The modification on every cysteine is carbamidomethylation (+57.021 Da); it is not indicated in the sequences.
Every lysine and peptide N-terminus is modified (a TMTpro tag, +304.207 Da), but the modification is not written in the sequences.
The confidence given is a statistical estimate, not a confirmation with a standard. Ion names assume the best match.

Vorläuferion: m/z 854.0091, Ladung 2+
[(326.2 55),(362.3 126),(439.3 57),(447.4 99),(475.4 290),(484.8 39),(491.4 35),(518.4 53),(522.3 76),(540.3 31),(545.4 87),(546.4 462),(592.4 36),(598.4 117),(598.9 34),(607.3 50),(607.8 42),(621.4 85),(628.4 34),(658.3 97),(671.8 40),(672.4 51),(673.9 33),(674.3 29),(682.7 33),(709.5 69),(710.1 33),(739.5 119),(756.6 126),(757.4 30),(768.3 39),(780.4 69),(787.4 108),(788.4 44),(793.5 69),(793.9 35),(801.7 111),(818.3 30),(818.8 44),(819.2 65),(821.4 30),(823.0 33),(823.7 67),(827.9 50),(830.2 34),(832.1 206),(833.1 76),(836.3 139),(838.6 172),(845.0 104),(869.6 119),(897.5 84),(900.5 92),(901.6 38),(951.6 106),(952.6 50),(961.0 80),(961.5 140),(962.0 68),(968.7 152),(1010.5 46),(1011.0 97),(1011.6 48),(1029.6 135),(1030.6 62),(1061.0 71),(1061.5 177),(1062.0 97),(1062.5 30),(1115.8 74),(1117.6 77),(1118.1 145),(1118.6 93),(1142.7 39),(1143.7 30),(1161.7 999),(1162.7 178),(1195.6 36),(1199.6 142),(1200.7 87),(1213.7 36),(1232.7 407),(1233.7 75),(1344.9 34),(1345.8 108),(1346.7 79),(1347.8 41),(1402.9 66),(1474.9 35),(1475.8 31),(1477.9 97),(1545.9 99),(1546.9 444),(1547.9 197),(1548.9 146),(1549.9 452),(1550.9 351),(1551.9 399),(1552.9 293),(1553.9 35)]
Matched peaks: y5 (491.4); y6 +T (592.4); y7 +F (739.5); y8 +V (838.6); y9 +I (951.6); y11 +PL (1161.7); y12 +A (1232.7); y13 +L (1345.8); b1 +G (362.3); b2 +L (475.4); b3 +A (546.4); b5 +PL (756.6); b6 +I (869.6); b7 +V (968.7); b8 +F (1115.8); b11 +TGA (1344.9); y8-NH3 (821.4); a2 (447.4); a3 (518.4); precursor-H2O++ (845.0); y9 iso1 (952.6); y11 iso1 (1162.7); y12 iso1 (1233.7); y13 iso1 (1346.7)
Potential peptides:
* GLAPLIVFTGATSR [0.99]
Chemical formula: C72[13C]7H132N18[15N]2O21
Matched intensity: 37%
Source protein: DUF218 domain-containing protein (KY5_3709c, A0A291QB65)
Location: 50-63
Taxon: Streptomyces formicae
Stretches of unproven order: P4-L5, G10-A11, T12-R14

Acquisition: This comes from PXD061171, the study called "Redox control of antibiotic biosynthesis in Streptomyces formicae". The sample was prepared from Streptomyces formicae. Experimental condition: material: whole-cell biomass; medium: SFM agar; time: 5 days growth. enzyme=trypsin. Instrument: Orbitrap Eclipse; fragmentation: CID. Low-resolution MS/MS; allow 0.5 m/z on fragment masses.